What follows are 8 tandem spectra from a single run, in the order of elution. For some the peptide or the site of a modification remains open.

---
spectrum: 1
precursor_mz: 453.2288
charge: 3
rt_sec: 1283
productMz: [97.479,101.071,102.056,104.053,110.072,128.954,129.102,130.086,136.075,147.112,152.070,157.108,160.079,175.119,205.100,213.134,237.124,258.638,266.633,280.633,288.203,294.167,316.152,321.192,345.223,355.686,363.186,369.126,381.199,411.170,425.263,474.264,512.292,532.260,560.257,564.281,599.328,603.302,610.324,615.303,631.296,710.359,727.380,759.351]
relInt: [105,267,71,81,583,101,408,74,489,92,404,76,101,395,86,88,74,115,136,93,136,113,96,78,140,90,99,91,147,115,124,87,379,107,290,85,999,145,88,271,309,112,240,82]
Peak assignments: no assignments
ID: no reliable match
Neutral mass: 1356.665 Da

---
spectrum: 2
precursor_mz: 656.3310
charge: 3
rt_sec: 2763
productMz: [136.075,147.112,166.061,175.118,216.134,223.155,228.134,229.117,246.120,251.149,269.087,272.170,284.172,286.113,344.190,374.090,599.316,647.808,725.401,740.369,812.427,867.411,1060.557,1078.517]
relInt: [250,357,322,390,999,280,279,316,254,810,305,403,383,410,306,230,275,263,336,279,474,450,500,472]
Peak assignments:
| m/z | ion |
|---|---|
| 147.112 | y1 +K |
| 284.172 | y2 +H |
| 725.401 | y6 |
| 812.427 | y7 +S |
| 1078.517 | y9 +HE |
| 216.134 | b2 +SK |
| 344.190 | b3 +Q |
| 867.411 | y15-NH3²⁺ |
| 223.155 | int(IH-CO) |
| 251.149 | int(IH) |
ID: SKQQTAMIHESLQAEHK selected as M+1
Reliability: 90%
Lower-ranked matches: none found
Matched intensity: 52% | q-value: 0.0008 | Neutral mass: 1965.971 Da (M+1 peak)

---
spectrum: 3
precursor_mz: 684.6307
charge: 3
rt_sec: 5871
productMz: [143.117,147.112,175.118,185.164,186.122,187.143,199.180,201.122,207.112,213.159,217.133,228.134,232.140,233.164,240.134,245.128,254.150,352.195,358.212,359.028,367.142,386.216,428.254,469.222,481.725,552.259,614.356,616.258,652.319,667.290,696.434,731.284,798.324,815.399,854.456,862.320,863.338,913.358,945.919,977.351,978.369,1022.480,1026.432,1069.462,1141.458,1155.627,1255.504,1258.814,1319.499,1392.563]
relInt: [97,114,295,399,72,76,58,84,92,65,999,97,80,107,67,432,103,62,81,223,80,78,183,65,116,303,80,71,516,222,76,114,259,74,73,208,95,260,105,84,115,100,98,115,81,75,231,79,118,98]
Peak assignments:
| m/z | ion |
|---|---|
| 175.118 | y1 +R |
| 469.222 | y3 +YM |
| 616.258 | y4 +M(ox) |
| 731.284 | y5 +D |
| 862.320 | y6 +M |
| 977.351 | y7 +D |
| 1319.499 | y10 +NDL |
| 245.128 | b2 +PF |
| 358.212 | b3 +I |
| 481.725 | b8²⁺ |
| 552.259 | y4-CH4SO |
| 667.290 | y5-CH4SO |
| 798.324 | y6-CH4SO |
| 913.358 | y7-CH4SO |
| 1026.432 | y8-CH4SO |
| 1141.458 | y9-CH4SO |
| 1255.504 | y10-CH4SO |
| 1392.563 | y11-CH4SO |
| 217.133 | a2 |
| 352.195 | int(ITH) |
ID: PFITHHNDLDMDM(ox)YMR
Reliability: 90%
Lower-ranked matches: PFITHHNDLDMDMYM(ox)R - 5%
These differ only in where the modification sits.
Mass error: +0.2 ppm | Matched intensity: 54% | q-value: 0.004 | Neutral mass: 2050.870 Da

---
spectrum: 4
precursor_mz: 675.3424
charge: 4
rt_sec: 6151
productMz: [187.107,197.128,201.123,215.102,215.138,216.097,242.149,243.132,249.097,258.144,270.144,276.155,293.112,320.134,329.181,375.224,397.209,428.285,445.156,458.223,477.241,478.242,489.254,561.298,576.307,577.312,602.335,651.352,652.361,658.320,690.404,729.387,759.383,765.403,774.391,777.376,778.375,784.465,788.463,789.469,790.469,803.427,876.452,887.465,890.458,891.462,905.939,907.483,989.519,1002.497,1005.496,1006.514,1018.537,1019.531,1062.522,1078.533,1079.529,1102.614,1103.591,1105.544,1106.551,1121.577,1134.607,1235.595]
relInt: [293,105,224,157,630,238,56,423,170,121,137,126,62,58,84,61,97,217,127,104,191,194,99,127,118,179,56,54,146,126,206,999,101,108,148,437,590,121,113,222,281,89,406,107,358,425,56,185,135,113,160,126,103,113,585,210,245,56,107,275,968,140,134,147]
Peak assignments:
| m/z | ion |
|---|---|
| 803.427 | y7 |
| 989.519 | y9 +SV |
| 1102.614 | y10 +L |
| 651.352 | y12²⁺ +AQ |
| 759.383 | y14²⁺ +SE |
| 774.391 | b7 |
| 887.465 | b8 +L |
| 258.144 | y2-NH3 |
| 329.181 | y3-NH3 |
| 458.223 | y4-NH3 |
| 1062.522 | y19-NH3²⁺ |
ID: NKGQQFALYESEAQLSVAKEEAQK selected as M+2
Reliability: 80%
Lower-ranked matches: another sequence or form - 20%
Neutral mass: 2697.340 Da (M+2 peak)

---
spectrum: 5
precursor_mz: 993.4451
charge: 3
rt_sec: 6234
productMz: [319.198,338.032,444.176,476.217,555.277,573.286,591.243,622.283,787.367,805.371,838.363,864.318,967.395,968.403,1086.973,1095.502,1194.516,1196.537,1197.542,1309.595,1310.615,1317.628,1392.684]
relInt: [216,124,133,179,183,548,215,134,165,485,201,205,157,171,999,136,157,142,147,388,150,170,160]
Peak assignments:
| m/z | ion |
|---|---|
| 319.198 | y3 +ATK |
| 622.283 | y6 +MGD |
| 838.363 | y8 +SE |
| 967.395 | y9 +E |
| 1095.502 | y10 +K |
| 1196.537 | y11 +T |
| 1086.973 | y19²⁺ |
| 476.217 | b4 |
| 591.243 | b5 +D |
| 805.371 | b7 +TI |
| 787.367 | b7-H2O |
| 968.403 | y9 isotope |
| 1197.542 | y11 isotope |
ID: TMKDDTIPTEDYEEITKESEMGDATK selected as M+1
Reliability: 90%
Lower-ranked matches: none found
Matched intensity: 60% | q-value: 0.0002 | Neutral mass: 2977.313 Da (M+1 peak)

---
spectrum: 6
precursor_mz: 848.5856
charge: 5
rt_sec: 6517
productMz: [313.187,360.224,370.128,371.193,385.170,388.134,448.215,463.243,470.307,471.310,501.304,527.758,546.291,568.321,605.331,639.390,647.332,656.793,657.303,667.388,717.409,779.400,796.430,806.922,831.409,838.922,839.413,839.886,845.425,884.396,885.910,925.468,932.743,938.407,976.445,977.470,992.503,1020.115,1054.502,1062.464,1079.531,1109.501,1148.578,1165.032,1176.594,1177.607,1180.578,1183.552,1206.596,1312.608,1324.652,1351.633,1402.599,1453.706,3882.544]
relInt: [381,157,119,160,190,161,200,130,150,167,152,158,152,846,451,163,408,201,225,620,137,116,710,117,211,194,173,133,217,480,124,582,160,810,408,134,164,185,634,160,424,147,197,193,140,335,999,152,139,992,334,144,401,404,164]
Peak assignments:
| m/z | ion |
|---|---|
| 360.224 | y3 +NVK |
| 546.291 | y5 +AD |
| 647.332 | y6 +T |
| 938.407 | y23³⁺ |
| 568.321 | b5 |
| 667.388 | b6 +V |
| 796.430 | b7 +E |
| 925.468 | b8 +E |
| 463.243 | b8²⁺ |
| 1054.502 | b9 +E |
| 527.758 | b9²⁺ |
| 1183.552 | b10 +E |
| 1312.608 | b11 +E |
| 656.793 | b11²⁺ |
| 448.215 | y8-H2O²⁺ |
| 779.400 | b7-NH3 |
| 639.390 | a6 |
| 388.134 | int(EEE) |
ID: SRPLNVEEEEEIYEYSNELRDQDRESDEHTADNVK selected as M+1
Reliability: 75%
Lower-ranked matches: SRPLNVEEEEEIYEYSN(deam)ELRDQDRESDEHTADNVK - 10%; another sequence or form - 15%
The extra dalton could be deamidation or an isotope peak.
Neutral mass: 4237.892 Da (M+1 peak)

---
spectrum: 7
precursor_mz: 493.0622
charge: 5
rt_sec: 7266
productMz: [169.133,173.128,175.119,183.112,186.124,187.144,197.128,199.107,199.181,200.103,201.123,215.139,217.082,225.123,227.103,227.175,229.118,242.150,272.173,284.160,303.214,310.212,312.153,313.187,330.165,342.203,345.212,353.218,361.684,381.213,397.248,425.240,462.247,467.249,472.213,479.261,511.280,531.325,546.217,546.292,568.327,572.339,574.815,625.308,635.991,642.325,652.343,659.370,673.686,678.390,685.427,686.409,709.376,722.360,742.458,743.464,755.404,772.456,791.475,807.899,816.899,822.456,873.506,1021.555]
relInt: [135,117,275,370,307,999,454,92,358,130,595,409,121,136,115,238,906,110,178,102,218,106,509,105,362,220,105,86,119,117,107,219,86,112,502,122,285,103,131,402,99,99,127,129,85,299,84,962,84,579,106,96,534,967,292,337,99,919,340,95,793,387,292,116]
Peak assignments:
| m/z | ion |
|---|---|
| 303.214 | y2 +RK |
| 531.325 | y4 +LD |
| 678.390 | y5 +F |
| 791.475 | y6 +L |
| 574.815 | y9²⁺ +GYH |
| 816.899 | y13²⁺ |
| 229.118 | b2 +ID |
| 330.165 | b3 +T |
| 807.899 | y13-H2O²⁺ |
| 312.153 | b3-H2O |
| 425.240 | b4-H2O |
| 201.123 | a2 |
ID: IDTILSGKPEEEGYHLFLDRK selected as M+1
Reliability: 90%
Lower-ranked matches: none found
Matched intensity: 27% | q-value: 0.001 | Neutral mass: 2460.275 Da (M+1 peak)

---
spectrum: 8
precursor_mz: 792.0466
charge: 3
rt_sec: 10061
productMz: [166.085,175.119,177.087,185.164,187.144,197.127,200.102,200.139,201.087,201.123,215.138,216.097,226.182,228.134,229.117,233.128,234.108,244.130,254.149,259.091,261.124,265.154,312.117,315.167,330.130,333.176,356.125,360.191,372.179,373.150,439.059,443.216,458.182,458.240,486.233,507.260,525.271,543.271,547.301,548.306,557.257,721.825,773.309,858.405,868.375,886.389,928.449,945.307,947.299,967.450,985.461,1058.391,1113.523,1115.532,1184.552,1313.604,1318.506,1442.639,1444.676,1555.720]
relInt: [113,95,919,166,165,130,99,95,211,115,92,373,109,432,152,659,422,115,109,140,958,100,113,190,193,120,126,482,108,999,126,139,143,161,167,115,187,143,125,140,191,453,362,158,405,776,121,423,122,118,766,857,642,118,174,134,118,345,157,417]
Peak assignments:
| m/z | ion |
|---|---|
| 177.087 | y2 +SA |
| 234.108 | y3 +G |
| 333.176 | y4 +V |
| 773.309 | b7 |
| 886.389 | b8 +I |
| 985.461 | b9 +V |
| 1113.523 | b10 +Q |
| 557.257 | b10²⁺ |
| 1184.552 | b11 +A |
| 1313.604 | b12 +E |
| 1442.639 | b13 +E |
| 721.825 | b13²⁺ |
| 1555.720 | b14 +L |
| 216.097 | y3-H2O |
| 315.167 | y4-H2O |
| 543.271 | y6-H2O |
| 868.375 | b8-H2O |
| 967.450 | b9-H2O |
| 187.144 | int(TI-CO) |
| 197.127 | int(TI-H2O) |
| 200.102 | int(QA) |
| 200.139 | int(VQ-CO) |
| 201.087 | int(AE) |
| 201.123 | int(DI-CO) |
| 215.138 | int(TI) |
| 228.134 | int(VQ) |
| 229.117 | int(DI) |
| 244.130 | int(VGS) |
| 259.091 | int(EE) |
| 312.117 | int(AEE-H2O) |
| 330.130 | int(AEE) |
| 372.179 | int(EEL) |
| 373.150 | int(WAD) |
| 443.216 | int(AEEL) |
| 486.233 | int(LWAD) |
ID: MMANHSTIVQAEELWADIVGSA selected as M+1
Reliability: 99%
Lower-ranked matches: none found
Matched intensity: 63% | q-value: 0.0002 | Neutral mass: 2373.118 Da (M+1 peak)

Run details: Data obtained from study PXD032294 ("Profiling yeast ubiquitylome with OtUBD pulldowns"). Organism: Saccharomyces cerevisiae. Conditions of this sample: material: whole cell lysate, affinity pulldown eluate; medium: YPD; time: mid-exponential phase. Peptides were generated by digestion with trypsin. Data acquired on Q Exactive.